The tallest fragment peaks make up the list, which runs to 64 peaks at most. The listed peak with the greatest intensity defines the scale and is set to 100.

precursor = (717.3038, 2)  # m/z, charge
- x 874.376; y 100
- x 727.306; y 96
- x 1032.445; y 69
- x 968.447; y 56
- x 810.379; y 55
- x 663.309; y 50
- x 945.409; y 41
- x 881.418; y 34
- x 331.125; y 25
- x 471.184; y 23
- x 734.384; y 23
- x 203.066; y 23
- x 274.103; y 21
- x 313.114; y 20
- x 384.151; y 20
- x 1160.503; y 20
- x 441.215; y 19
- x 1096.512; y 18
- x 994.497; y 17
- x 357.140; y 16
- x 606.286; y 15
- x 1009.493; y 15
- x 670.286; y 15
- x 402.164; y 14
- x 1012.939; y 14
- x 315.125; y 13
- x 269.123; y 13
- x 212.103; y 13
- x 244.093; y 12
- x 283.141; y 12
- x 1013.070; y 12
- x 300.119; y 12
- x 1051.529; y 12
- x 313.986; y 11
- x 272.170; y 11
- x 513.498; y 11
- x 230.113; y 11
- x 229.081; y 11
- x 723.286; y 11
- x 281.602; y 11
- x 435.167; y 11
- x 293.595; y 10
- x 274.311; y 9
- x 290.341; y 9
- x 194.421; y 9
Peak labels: y3 (441.215), y6 (670.286), y7 (727.306), y8 (874.376), y9 (945.409), y10 (1032.445), y12 (1160.503), b2 (203.066), b3 (274.103), b4 (331.125), b5 (402.164), y6-CH4SO (606.286), y7-CH4SO (663.309), y8-CH4SO (810.379), y9-CH4SO (881.418), y10-CH4SO (968.447), y12-CH4SO (1096.512), b4-H2O (313.114), b5-H2O (384.151), b6-H2O (471.184), internal ASA-H2O (212.103), internal ASA (230.113), internal DAG (244.093)
Best match: SDAGASAFGGGDM(+15.99)FK
Confidence in the match: very strong, 99%
Also possible: n/a
Modifications: oxidation on M13 | Elemental formula: C60H88N16O23S | Calculated monoisotopic mass: 1432.5929 Da | Protein: chitin synthase (CTHT_0030070, G0S3N9) | Residues: 834-848 | Organism: Chaetomium thermophilum | Neutral mass: 1432.593 Da

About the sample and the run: Source species: Thermochaetoides thermophila. Recorded for this sample: material: purified mitochondrial complex I. Proteins were cut into peptides with trypsin. For these measurements the instrument was Orbitrap Fusion Lumos and fragmentation was done by HCD.